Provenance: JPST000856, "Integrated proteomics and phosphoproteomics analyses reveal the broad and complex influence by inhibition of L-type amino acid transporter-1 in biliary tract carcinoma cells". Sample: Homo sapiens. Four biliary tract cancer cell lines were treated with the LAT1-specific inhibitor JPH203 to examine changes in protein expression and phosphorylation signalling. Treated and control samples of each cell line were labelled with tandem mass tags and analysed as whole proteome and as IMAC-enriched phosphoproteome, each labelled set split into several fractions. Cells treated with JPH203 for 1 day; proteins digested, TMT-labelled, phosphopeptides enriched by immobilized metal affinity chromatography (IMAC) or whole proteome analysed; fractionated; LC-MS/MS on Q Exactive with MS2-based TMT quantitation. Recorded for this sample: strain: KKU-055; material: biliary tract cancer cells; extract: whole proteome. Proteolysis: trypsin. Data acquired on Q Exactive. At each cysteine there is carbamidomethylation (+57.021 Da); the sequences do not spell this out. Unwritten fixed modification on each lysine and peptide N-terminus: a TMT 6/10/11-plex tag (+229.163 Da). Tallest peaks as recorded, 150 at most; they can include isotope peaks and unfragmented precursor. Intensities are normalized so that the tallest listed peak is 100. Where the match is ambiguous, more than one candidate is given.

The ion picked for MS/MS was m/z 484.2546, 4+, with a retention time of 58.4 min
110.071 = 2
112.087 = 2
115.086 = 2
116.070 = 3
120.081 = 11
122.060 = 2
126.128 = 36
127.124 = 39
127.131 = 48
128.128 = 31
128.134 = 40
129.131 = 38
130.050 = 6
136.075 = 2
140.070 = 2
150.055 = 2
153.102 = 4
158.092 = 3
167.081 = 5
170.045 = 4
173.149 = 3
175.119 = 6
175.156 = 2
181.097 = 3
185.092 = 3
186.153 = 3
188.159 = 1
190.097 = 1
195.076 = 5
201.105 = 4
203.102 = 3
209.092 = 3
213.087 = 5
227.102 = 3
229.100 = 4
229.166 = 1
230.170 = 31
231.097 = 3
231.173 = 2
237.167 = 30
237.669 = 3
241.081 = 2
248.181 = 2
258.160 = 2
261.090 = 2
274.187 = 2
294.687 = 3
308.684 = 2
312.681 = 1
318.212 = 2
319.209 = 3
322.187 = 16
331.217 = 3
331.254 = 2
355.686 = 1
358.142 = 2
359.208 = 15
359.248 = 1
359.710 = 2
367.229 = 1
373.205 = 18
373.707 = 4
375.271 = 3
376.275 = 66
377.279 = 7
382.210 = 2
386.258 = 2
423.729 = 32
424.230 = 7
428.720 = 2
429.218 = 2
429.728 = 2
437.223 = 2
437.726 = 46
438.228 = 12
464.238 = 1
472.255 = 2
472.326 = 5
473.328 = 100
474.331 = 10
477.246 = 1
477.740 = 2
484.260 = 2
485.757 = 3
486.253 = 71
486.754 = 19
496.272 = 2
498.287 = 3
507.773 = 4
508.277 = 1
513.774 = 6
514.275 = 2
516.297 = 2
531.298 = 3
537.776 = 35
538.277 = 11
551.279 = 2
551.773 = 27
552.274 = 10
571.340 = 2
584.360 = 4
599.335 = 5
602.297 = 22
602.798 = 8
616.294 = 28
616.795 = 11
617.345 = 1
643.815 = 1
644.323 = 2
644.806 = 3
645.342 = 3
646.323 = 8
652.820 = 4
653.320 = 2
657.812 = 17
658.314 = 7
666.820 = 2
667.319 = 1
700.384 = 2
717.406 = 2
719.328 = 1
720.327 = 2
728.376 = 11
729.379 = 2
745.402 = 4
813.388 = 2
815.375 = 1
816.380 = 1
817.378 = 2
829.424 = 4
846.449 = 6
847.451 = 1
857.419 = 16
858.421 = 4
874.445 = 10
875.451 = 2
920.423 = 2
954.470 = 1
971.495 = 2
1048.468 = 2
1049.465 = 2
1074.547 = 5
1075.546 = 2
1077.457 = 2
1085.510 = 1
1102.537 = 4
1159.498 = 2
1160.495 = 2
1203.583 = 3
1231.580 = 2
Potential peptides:
* ERTEEPMETEPK (confidence 0.99)
Mods: only the fixed ones | Calculated monoisotopic mass: 1932.9868 Da | Explained intensity: 74% | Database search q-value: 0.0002 | Species: Homo sapiens | Stretches of unproven order: none
Fragment matches: immonium R-NH3 (112.087), tag reporter (126.128), tag reporter (127.124), tag reporter (127.131), tag reporter (128.128), tag reporter (128.134), tag reporter (129.131), internal PM-CO (201.105), internal TE-CO (203.102), internal EP-H2O (209.092), internal TE-H2O (213.087), internal EP (227.102), internal PM (229.100), tag ion (230.170), internal TE (231.097), tag ion iso1 (231.173), y2²⁺ (237.167), y2²⁺ iso1 (237.669), b2²⁺ (258.160), internal ME (261.090), b3²⁺ (308.684), a1 (331.217), internal EPM (358.142), b1 (359.208), y1-NH3 (359.248), b4²⁺ (373.205), b4²⁺ iso1 (373.707), y1 (376.275), y1 iso1 (377.279), b5-H2O²⁺ (428.720), b5-H2O²⁺ iso1 (429.218), b5²⁺ (437.726), b5²⁺ iso1 (438.228), y2 (473.328), y2 iso1 (474.331), b6-H2O²⁺ (477.246), b6-NH3²⁺ (477.740), b6²⁺ (486.253), b6²⁺ iso1 (486.754), b2-NH3 (498.287), b7²⁺ (551.773), b7²⁺ iso1 (552.274), y3-H2O (584.360), b3-NH3 (599.335), b8²⁺ (616.294), b8²⁺ iso1 (616.795), b9-H2O²⁺ (657.812), b9-H2O²⁺ iso1 (658.314), b9²⁺ (666.820), b9²⁺ iso1 (667.319), a4 (717.406), b4-NH3 (728.376), b4-NH3 iso1 (729.379), b4 (745.402), a5 (846.449), a5 iso1 (847.451), b5-NH3 (857.419), b5-NH3 iso1 (858.421), b5 (874.445), b5 iso1 (875.451), b6-NH3 (954.470), b6 (971.495), a7 (1074.547), a7 iso1 (1075.546), b7-NH3 (1085.510), b7 (1102.537), a8 (1203.583), b8 (1231.580)